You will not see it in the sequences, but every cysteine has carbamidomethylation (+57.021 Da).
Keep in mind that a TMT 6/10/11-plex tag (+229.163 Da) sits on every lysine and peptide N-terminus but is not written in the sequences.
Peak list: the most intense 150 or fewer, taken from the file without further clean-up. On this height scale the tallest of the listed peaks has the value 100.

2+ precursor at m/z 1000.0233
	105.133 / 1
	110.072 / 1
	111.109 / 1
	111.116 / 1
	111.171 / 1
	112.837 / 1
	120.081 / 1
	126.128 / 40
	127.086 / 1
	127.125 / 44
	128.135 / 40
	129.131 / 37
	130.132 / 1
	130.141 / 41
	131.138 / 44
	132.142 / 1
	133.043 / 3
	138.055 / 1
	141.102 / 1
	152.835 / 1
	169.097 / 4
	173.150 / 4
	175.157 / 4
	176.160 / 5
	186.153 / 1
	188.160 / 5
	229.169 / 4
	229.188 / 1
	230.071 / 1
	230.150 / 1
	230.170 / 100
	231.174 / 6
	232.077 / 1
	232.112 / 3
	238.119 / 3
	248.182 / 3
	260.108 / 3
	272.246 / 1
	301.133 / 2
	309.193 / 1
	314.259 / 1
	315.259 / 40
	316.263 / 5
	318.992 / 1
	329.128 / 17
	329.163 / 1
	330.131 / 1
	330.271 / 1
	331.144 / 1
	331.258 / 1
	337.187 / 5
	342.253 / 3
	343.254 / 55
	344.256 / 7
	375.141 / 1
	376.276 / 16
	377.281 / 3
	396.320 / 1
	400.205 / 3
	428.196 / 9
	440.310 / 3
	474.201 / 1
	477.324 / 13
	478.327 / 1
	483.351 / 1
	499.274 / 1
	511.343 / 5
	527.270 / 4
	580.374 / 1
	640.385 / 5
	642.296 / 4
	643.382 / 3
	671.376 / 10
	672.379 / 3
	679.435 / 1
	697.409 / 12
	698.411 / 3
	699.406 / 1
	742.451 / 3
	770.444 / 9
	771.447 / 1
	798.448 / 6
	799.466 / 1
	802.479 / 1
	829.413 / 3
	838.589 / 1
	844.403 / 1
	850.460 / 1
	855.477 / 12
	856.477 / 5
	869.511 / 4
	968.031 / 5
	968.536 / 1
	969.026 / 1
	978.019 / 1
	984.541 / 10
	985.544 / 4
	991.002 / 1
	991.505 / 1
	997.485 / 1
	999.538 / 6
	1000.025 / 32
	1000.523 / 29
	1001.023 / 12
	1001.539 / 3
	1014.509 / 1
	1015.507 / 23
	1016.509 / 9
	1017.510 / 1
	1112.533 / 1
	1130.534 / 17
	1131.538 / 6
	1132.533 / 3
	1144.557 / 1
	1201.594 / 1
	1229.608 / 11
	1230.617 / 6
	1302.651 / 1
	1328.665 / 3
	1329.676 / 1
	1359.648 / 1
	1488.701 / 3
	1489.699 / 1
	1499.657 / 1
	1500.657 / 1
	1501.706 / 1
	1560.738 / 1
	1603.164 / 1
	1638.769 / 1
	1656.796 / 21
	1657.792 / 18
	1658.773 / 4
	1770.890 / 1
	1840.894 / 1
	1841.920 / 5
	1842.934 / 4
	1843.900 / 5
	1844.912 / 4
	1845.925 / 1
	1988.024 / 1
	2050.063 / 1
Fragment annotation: 376.276 is y1 +K | 477.324 is y2 +T | 640.385 is y3 +Y | 697.409 is y4 +G | 798.448 is y5 +T | 855.477 is y6 +G | 1015.507 is y7 +C | 1130.534 is y8 +D | 1229.608 is y9 +V | 1328.665 is y10 +V | 1488.701 is y11 +C | 1656.796 is y13 +PA | 343.254 is b1 +L | 440.310 is b2 +P | 511.343 is b3 +A | 671.376 is b4 +C | 770.444 is b5 +V | 869.511 is b6 +V | 984.541 is b7 +D | 1144.557 is b8 +C | 1201.594 is b9 +G | 1302.651 is b10 +T | 1359.648 is b11 +G | 997.485 is y7-H2O | 1112.533 is y8-H2O | 1638.769 is y13-H2O | 315.259 is a1 | 483.351 is a3 | 643.382 is a4 | 742.451 is a5 | 1000.025 is precursor^2+ | 141.102 is internal-PA-CO | 169.097 is internal-PA | 232.077 is internal-AC | 232.112 is internal-CV-CO | 260.108 is internal-CV | 329.128 is internal-PAC | 331.144 is internal-ACV | 428.196 is internal-PACV | 474.201 is internal-CVVD | 642.296 is internal-PACVVD | 133.043 is immonium C(cam) | 230.170 is tag ion | 126.128 is reporter | 127.125 is reporter | 128.135 is reporter | 129.131 is reporter | 130.132 is reporter | 130.141 is reporter | 131.138 is reporter | 132.142 is reporter 13C | 231.174 is tag ion 13C | 316.263 is a1 13C | 330.131 is internal-PAC 13C | 344.256 is b1 13C | 377.281 is y1 13C | 478.327 is y2 13C | 672.379 is b4 13C | 698.411 is y4 13C | 771.447 is b5 13C | 856.477 is y6 13C | 985.544 is b7 13C | 1000.523 is precursor^2+ 13C | 1001.023 is precursor^2+ 13C2 | 1016.509 is y7 13C | 1017.510 is y7 13C2 | 1131.538 is y8 13C | 1132.533 is y8 13C2 | 1230.617 is y9 13C | 1329.676 is y10 13C | 1489.699 is y11 13C | 1657.792 is y13 13C
First choice: LPACVVDCGTGYTK - confident
Modifications: only the fixed ones
Monoisotopic mass: 1998.0320 Da
Explained intensity: 87%
Backbone bonds with an ion: 13 of 13
Neutral mass: 1998.032 Da
Order not fixed by the main ion series: none

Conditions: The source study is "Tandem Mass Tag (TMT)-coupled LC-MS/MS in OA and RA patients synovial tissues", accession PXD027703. The sample material stems from Homo sapiens. Recorded for this sample: run type: fraction series; material: synovial tissue; mixed groups: rheumatoid arthritis pools and osteoarthritis pools; extract: high pH reversed-phase peptide fraction. Proteolysis: trypsin. Run on Q Exactive, fragmented with HCD.